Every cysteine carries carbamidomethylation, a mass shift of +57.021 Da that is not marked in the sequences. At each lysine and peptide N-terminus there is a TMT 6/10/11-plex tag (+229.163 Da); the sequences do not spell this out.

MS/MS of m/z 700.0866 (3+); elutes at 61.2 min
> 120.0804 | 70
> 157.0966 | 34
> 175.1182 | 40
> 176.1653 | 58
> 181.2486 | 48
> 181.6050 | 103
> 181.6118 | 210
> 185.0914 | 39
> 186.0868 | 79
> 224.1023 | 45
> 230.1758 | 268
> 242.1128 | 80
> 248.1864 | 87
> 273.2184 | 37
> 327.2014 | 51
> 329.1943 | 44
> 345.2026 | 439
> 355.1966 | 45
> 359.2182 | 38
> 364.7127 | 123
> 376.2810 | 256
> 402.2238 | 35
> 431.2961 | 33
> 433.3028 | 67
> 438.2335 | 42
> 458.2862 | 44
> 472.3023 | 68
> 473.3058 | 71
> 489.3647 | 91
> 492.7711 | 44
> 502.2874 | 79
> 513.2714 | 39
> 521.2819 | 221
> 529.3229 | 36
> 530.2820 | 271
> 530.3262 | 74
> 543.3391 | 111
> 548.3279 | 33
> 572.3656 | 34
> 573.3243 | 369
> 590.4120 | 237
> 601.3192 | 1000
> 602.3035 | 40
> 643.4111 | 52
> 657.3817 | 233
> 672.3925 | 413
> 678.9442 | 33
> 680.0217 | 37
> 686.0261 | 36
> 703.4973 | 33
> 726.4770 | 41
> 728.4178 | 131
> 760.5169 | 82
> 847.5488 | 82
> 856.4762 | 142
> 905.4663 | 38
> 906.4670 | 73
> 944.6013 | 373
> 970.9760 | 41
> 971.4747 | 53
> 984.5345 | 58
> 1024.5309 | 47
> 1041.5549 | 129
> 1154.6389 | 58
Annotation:
376.28  y(1)
489.36  y(2)
590.41  y(3)
703.50  y(4)
760.52  y(5)
847.55  y(6)
944.60  y(7)
359.22  b(1)
472.30  b(2)
543.34  b(3)
657.38  b(4)
728.42  b(5)
856.48  b(6)
984.53  b(7)
1041.55  b(8)
1154.64  b(9)
1024.53  b(8)-NH3
224.10  internal-PSG-H2O
242.11  internal-PSG
Candidates, best first:
#1 EIANAQQGLPSGITLK | 0.99
Modifications: only the fixed ones; Molecular formula: C87[13C]8H162N22[15N]2O28; Error: +8.6 ppm; Bonds covered: 15 of 15; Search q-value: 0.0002; Observed mass: 2097.238 Da; Order not shown by the fragments: none

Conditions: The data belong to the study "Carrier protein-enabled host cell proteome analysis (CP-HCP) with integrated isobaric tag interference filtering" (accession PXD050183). The sample was prepared from Escherichia coli. Conditions of this sample: strain: DH5-alpha; material: cell lysate digest; medium: LB broth. The digest was prepared with trypsin. For these measurements the instrument was Orbitrap Fusion and fragmentation was done by HCD.